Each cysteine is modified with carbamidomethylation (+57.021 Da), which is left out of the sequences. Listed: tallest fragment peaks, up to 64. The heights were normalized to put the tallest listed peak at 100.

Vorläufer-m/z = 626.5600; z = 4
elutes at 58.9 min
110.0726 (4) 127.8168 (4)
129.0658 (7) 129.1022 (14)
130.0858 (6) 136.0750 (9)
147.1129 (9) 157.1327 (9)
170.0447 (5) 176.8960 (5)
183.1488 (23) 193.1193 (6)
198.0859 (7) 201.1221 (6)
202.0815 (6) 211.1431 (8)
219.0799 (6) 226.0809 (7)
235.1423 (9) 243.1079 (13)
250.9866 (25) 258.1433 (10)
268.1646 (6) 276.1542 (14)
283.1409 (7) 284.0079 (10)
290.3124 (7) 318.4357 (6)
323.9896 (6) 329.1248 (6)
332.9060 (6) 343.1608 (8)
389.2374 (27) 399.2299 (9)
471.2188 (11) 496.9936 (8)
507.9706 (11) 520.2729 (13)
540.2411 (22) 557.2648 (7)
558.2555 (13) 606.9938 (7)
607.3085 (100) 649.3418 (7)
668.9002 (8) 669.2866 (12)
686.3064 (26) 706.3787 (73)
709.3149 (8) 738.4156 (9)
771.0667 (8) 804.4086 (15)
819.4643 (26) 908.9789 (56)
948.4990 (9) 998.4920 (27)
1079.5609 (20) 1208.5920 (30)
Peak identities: 147.1129 [y1]; 276.1542 [y2]; 389.2374 [y3]; 520.2729 [y4]; 607.3085 [y5]; 706.3787 [y6]; 819.4643 [y7]; 948.4990 [y8]; 1079.5609 [y9]; 1208.5920 [y10]; 804.4086 [y14 2+]; 649.3418 [y17 3+]; 343.1608 [b3]; 471.2188 [b4]; 558.2555 [b5]; 686.3064 [b6]; 129.1022 [y1-H2O]; 130.0858 [y1-NH3]; 258.1433 [y2-H2O]; 540.2411 [b5-H2O]; 669.2866 [b6-NH3]; 201.1221 [a2]; 183.1488 [int(PL-CO)]; 211.1431 [int(PL)]; 219.0799 [int(SM)]; 243.1079 [int(NQ)]; 268.1646 [int(PLG)]
Potential peptides:
#1 IDNQSQPLGN[+0.9840]KVEMEIVSMLEK, probability 40%
#2 IDNQSQPLGNKVEMEIVSMLEK selected as M+1, probability 30%
#3 IDNQSQ[+0.9840]PLGNKVEMEIVSMLEK, probability 20%
Organism: Homo sapiens

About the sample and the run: The sample was sourced from Homo sapiens. For digestion, trypsin was used. Fragmentation was done with HCD.